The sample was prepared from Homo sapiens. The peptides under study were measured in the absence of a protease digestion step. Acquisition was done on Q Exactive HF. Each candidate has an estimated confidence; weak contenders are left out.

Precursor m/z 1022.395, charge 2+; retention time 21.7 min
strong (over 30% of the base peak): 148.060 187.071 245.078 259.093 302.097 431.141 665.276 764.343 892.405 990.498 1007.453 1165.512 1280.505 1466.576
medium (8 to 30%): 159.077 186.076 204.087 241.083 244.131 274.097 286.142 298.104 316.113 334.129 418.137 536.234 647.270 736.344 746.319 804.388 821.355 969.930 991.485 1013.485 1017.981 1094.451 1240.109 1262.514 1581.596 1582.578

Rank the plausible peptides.
1. KDYEEVGADSADGEDEGEE (confident)

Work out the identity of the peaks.
764.34 b6, 259.09 y2-H2O, 187.07 int(AD), 1280.51 b12, 302.10 int(DGE), 892.41 b8, 148.06 y1, 665.28 b5, 1466.58 b14, 245.08 int(ED), 1165.51 b11, 431.14 int(GEDE), 316.11 y3-H2O, 1581.60 b15, 536.23 b4, 334.13 y3, 159.08 int(SA), 1094.45 b10, 244.13 b2, 821.36 b7, 1262.51 b12-H2O, 647.27 b5-H2O